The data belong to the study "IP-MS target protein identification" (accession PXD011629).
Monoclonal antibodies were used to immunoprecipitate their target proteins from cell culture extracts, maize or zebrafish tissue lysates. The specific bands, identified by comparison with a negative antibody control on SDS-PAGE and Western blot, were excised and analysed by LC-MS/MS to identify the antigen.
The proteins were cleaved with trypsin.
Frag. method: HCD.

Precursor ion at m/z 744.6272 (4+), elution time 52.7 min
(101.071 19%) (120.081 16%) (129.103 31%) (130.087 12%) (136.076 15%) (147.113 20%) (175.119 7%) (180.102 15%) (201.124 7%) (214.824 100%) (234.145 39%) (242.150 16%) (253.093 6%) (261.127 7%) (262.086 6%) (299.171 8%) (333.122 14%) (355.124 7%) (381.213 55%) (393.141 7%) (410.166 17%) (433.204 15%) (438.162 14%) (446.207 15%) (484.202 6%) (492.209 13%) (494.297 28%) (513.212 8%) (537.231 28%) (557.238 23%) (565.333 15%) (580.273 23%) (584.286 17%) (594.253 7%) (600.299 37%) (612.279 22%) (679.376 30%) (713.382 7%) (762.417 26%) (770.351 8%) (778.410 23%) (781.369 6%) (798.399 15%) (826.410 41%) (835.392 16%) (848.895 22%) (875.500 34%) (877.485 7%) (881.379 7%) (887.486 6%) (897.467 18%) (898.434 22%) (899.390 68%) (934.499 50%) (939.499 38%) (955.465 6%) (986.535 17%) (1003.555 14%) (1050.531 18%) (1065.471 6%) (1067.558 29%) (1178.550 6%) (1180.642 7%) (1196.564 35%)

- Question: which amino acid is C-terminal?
  The residue is lysine (K).

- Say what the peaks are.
  147.113 [y1], 234.145 [y2], 381.213 [y3], 494.297 [y4], 565.333 [y5], 679.376 [y6], 826.410 [y7], 939.499 [y8], 1067.558 [y9], 1180.642 [y10], 261.127 [b2], 513.212 [b4], 612.279 [b5], 770.351 [b7], 899.390 [b8], 1196.564 [b11], 848.895 [b15^2+], 898.434 [b16^2+], 129.103 [y1-18], 130.087 [y1-17], 762.417 [y7-64], 875.500 [y8-64], 1003.555 [y9-64], 1050.531 [y9-17], 835.392 [b8-64], 881.379 [b8-18], 1065.471 [b10-18], 1178.550 [b11-18], 584.286 [a5], 201.124 [int SI], 242.150 [int IQ], 253.093 [int DH], 262.086 [int M[Oxidation]N], 299.171 [int NAI], 333.122 [int M[Oxidation]NA], 446.207 [int LM[Oxidation]NA], 101.071 [immonium Q], 120.081 [immonium F]

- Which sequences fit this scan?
  LM[Oxidation]DHVGTEPSIKEDQVIQLM[Oxidation]NAIFSK
Conf.: confident